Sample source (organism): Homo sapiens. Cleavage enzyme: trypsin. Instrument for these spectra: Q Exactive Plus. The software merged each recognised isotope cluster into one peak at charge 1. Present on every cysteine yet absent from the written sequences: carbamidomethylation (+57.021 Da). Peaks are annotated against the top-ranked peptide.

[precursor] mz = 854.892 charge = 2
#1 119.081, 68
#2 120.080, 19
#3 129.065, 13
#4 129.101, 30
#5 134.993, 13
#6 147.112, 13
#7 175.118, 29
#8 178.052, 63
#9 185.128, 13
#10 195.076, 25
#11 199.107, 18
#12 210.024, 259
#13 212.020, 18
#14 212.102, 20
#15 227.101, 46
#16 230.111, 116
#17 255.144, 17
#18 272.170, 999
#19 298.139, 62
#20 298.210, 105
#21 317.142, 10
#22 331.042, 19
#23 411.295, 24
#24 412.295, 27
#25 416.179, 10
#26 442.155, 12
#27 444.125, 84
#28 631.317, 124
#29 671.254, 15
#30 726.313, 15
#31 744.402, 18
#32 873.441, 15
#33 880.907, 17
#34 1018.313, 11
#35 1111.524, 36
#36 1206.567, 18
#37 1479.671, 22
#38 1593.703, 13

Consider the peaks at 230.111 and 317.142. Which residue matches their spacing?
The gap amounts to 87.031; the matching residue is serine (S) at residue mass 87.032.

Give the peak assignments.
175.118 = y1, 272.170 = y2, 631.317 = y5, 744.402 = y6, 873.441 = y7, 1206.567 = y10, 1479.671 = y13, 230.111 = b2, 317.142 = b3, 255.144 = y2-NH3, 212.102 = b2-H2O, 671.254 = b7-H2O, 129.065 = int(AG), 120.080 = imm F

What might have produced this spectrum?
  TQSDAGEFQ[+0.9840]LPFDPR [0.99]